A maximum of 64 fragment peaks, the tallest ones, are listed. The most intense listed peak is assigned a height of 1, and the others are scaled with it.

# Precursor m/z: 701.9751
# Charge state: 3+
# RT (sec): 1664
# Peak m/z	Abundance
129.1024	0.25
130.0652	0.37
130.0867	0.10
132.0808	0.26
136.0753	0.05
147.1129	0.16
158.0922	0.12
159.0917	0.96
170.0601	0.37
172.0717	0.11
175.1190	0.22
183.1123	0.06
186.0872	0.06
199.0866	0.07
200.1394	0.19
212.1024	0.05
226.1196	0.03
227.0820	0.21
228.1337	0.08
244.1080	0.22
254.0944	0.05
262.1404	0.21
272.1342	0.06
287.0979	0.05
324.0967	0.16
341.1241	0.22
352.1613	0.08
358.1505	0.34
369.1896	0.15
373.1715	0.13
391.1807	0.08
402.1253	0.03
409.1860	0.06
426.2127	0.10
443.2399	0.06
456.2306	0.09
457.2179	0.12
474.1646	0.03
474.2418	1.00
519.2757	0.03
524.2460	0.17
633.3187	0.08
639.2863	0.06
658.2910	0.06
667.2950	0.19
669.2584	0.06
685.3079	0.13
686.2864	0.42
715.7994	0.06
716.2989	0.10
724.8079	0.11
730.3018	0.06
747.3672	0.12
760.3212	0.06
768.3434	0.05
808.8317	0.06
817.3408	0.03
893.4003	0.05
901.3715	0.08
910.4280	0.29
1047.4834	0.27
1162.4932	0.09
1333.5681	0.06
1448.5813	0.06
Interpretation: WGNINAN[Deamidated]GNDHYNNKEDK
Assignment confidence: almost certain
Lower-ranked matches: none found
Modified residues: deamidation on N7
Theoretical neutral mass: 2102.9042 Da
Precursor mass error: -0.4 ppm
Intensity explained: 55%
Bond coverage: 15 of 17
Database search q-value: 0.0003
Source protein: Prostatic spermine-binding protein (Sbp, P15501)
Precursor neutral mass: 2102.903 Da
Residues the ladder does not order: W1-G2, G8-N9
Annotation:
m/z 129.1024: y1-H2O
m/z 130.0867: y1-NH3
m/z 136.0753: imm. Y
m/z 147.1129: y1
m/z 158.0922: internal-NA-CO
m/z 159.0917: imm. W
m/z 172.0717: internal-GN
m/z 186.0872: internal-NA
m/z 200.1394: internal-NI-CO
m/z 228.1337: internal-NI
m/z 244.1080: b2
m/z 262.1404: y2
m/z 287.0979: internal-N[Deamidated]GN
m/z 341.1241: b3-NH3
m/z 358.1505: b3
m/z 373.1715: y3-H2O
m/z 391.1807: y3
m/z 402.1253: internal-N[Deamidated]GND
m/z 519.2757: y4
m/z 524.2460: y8(2+)
m/z 633.3187: y5
m/z 639.2863: b6-NH3
m/z 658.2910: y11-H2O(2+)
m/z 667.2950: y11(2+)
m/z 715.7994: y12-H2O(2+)
m/z 716.2989: y12-NH3(2+)
m/z 724.8079: y12(2+)
m/z 747.3672: y6
m/z 760.3212: y13(2+)
m/z 808.8317: y14-NH3(2+)
m/z 817.3408: y14(2+)
m/z 893.4003: y7-NH3
m/z 910.4280: y7
m/z 1047.4834: y8
m/z 1162.4932: y9
m/z 1333.5681: y11
m/z 1448.5813: y12

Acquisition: Species sampled: Mus musculus. Experimental condition: material: prostate; treatment: untreated; time: 8 weeks. Proteins were cut into peptides with trypsin. The mass spectrometer used was Q Exactive, with HCD as the fragmentation method.